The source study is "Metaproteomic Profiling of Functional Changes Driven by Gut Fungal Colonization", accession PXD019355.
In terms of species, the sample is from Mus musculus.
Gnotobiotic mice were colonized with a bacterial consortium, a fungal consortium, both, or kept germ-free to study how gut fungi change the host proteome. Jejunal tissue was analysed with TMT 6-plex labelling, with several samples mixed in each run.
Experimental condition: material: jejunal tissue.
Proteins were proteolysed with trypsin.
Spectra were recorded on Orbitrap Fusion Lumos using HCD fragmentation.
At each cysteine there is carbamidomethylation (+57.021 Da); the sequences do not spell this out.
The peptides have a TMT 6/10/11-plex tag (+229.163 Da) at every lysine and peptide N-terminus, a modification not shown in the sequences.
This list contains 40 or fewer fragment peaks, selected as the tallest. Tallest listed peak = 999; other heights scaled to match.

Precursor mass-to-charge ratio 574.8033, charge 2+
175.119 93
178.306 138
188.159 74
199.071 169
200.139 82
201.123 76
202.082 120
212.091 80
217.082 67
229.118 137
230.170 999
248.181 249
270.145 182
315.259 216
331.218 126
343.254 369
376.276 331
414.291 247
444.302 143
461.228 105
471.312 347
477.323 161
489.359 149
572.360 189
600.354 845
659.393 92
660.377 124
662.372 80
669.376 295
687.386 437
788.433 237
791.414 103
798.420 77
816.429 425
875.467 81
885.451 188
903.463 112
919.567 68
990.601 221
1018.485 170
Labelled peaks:
m/z 199.071: internal ES-H2O
m/z 202.082: internal SN
m/z 217.082: internal ES
m/z 229.118: y2-NH3
m/z 230.170: cleaved tag
m/z 315.259: a1
m/z 343.254: b1
m/z 414.291: b2
m/z 471.312: b3
m/z 572.360: a4
m/z 600.354: b4
m/z 659.393: a5
m/z 669.376: b5-H2O
m/z 687.386: b5
m/z 788.433: a6
m/z 798.420: b6-H2O
m/z 816.429: b6
m/z 875.467: a7
m/z 885.451: b7-H2O
m/z 903.463: b7
Call: LAGESESNL - 0.99
Elemental formula: C45[13C]4H82N11[15N]O19 | Theoretical neutral mass: 1147.5924 Da | Intensity explained: 67% | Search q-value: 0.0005 | From protein: Transitional endoplasmic reticulum ATPase (Vcp, Q01853) | Order not fixed by the main ion series: N8-L9